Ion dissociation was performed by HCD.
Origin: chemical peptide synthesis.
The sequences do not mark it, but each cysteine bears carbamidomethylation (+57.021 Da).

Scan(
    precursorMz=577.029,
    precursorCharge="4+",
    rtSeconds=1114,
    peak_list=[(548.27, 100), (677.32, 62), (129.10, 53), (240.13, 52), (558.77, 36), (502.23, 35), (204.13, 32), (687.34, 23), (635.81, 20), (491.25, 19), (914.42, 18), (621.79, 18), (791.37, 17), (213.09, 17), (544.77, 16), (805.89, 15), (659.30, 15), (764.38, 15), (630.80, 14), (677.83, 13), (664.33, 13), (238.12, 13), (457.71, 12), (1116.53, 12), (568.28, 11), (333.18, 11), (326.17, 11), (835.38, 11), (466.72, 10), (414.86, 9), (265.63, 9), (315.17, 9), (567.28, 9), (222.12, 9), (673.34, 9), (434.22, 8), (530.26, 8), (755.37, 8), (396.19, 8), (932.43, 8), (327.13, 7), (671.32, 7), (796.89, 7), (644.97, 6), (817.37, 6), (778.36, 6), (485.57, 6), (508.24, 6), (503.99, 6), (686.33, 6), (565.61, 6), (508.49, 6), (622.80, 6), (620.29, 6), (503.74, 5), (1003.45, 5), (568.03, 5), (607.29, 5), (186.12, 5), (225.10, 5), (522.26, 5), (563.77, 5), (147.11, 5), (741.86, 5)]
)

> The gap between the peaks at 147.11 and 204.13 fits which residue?
The observed gap, 57.02, agrees with the residue mass of glycine (G), 57.02.

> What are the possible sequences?
EKPPKEDSHPDLPGTEGGTEGK
Conf.: very strong, 99%

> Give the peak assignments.
548.27 is y6; 677.32 is y7; 129.10 is y1-H2O; 240.13 is b2-H2O; 204.13 is y2; 687.34 is b12(2+); 491.25 is y5; 914.42 is y10-H2O; 621.79 is b11-H2O(2+); 213.09 is int. PD; 544.77 is y21(4+); 805.89 is b15-H2O(2+); 659.30 is y7-H2O; 764.38 is b14(2+); 630.80 is b11(2+); 457.71 is y10-H2O(2+); 333.18 is y3; 326.17 is int. PDL; 835.38 is y9; 466.72 is y10(2+); 265.63 is y6-H2O(2+); 315.17 is y3-H2O; 567.28 is int. PPKED; 434.22 is y4; 530.26 is y6-H2O; 755.37 is b14-H2O(2+); 932.43 is y10; 817.37 is y9-H2O; 778.36 is y8; 620.29 is y13-H2O(2+); 186.12 is y2-H2O; 225.10 is int. SH; 147.11 is y1